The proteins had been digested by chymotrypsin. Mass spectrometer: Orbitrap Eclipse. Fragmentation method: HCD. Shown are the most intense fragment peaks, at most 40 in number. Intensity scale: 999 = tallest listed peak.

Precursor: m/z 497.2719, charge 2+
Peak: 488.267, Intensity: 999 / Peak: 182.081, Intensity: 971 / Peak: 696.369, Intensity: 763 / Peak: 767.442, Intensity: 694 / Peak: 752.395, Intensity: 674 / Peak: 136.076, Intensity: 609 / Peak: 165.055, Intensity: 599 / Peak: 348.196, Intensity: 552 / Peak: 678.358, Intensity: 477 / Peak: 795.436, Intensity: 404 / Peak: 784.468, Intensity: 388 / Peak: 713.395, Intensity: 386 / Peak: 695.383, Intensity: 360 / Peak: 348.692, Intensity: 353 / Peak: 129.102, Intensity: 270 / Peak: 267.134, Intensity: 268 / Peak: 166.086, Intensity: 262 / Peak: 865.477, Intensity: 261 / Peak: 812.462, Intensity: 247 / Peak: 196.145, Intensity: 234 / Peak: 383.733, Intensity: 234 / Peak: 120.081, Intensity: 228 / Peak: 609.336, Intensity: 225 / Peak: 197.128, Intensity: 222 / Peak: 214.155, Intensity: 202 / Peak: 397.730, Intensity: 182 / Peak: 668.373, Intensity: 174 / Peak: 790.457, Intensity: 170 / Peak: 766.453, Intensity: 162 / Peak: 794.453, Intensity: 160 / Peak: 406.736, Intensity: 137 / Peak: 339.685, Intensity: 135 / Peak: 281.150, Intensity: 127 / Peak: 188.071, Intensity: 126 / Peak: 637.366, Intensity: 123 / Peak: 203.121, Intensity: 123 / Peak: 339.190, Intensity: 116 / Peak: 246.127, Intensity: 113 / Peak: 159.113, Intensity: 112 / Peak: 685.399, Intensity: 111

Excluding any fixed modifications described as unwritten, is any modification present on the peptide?
Negative.

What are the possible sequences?
QLDRISVY, near certain

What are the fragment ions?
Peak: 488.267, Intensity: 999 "precursor-H2O++" / Peak: 182.081, Intensity: 971 "y1" / Peak: 696.369, Intensity: 763 "b6-NH3" / Peak: 767.442, Intensity: 694 "unknown" / Peak: 752.395, Intensity: 674 "y6" / Peak: 136.076, Intensity: 609 "Y immonium" / Peak: 165.055, Intensity: 599 "unknown" / Peak: 348.196, Intensity: 552 "b6-H2O++" / Peak: 678.358, Intensity: 477 "unknown" / Peak: 795.436, Intensity: 404 "b7-NH3" / Peak: 784.468, Intensity: 388 "a7" / Peak: 713.395, Intensity: 386 "b6" / Peak: 695.383, Intensity: 360 "b6-H2O" / Peak: 348.692, Intensity: 353 "b6-NH3++" / Peak: 129.102, Intensity: 270 "unknown" / Peak: 267.134, Intensity: 268 "unknown" / Peak: 166.086, Intensity: 262 "unknown" / Peak: 865.477, Intensity: 261 "y7" / Peak: 812.462, Intensity: 247 "b7" / Peak: 196.145, Intensity: 234 "unknown" / Peak: 383.733, Intensity: 234 "unknown" / Peak: 120.081, Intensity: 228 "unknown" / Peak: 609.336, Intensity: 225 "b5-NH3" / Peak: 197.128, Intensity: 222 "unknown" / Peak: 214.155, Intensity: 202 "a2" / Peak: 397.730, Intensity: 182 "b7-H2O++" / Peak: 668.373, Intensity: 174 "unknown" / Peak: 790.457, Intensity: 170 "unknown" / Peak: 766.453, Intensity: 162 "unknown" / Peak: 794.453, Intensity: 160 "b7-H2O" / Peak: 406.736, Intensity: 137 "b7++" / Peak: 339.685, Intensity: 135 "unknown" / Peak: 281.150, Intensity: 127 "y2" / Peak: 188.071, Intensity: 126 "unknown" / Peak: 637.366, Intensity: 123 "y5" / Peak: 203.121, Intensity: 123 "unknown" / Peak: 339.190, Intensity: 116 "unknown" / Peak: 246.127, Intensity: 113 "unknown" / Peak: 159.113, Intensity: 112 "unknown" / Peak: 685.399, Intensity: 111 "a6"

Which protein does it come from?
Tubulin beta chain (TUBB, P07437), residues 43 to 50.

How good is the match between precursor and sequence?
The error is +0.2 ppm relative to the theoretical m/z of 497.2718.